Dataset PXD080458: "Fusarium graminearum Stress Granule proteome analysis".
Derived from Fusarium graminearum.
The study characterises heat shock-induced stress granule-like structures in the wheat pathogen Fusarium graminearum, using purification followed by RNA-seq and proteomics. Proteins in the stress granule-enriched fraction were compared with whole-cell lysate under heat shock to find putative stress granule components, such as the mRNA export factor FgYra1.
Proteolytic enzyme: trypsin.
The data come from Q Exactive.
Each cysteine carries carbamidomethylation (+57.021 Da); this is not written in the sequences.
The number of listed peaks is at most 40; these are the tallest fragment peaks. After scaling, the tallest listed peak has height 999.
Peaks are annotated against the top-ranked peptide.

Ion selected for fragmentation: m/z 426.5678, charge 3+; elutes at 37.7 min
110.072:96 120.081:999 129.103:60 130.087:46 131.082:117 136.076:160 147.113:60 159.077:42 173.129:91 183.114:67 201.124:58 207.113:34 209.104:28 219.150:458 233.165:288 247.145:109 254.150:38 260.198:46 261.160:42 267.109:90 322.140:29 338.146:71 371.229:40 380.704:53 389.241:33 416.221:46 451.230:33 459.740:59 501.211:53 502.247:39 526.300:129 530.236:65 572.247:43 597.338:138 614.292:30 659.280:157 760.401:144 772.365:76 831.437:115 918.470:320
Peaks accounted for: 147.113 [y1], 260.198 [y2], 389.241 [y3], 526.300 [y4], 597.338 [y5], 760.401 [y6], 380.704 [y6^2], 831.437 [y7], 416.221 [y7^2], 918.470 [y8], 459.740 [y8^2], 247.145 [b2], 129.103 [y1-H2O], 130.087 [y1-NH3], 371.229 [y3-H2O], 451.230 [y8-NH3^2], 219.150 [a2], 131.082 [int(SA-CO)], 159.077 [int(SA)], 173.129 [int(IS-CO)], 183.114 [int(IS-H2O)], 201.124 [int(IS)], 209.104 [int(AH)], 233.165 [int(FI-CO)], 261.160 [int(FI)], 267.109 [int(HE)], 322.140 [int(SAY)], 338.146 [int(AHE)], 501.211 [int(YAHE)], 110.072 [imm. H], 120.081 [imm. F], 136.076 [imm. Y]
Match: VFISAYAHELK
Conf.: 0.99
Elemental formula: C61H92N14O16
Matched intensity: 90%
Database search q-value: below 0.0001
Order taken from the database: V1-F2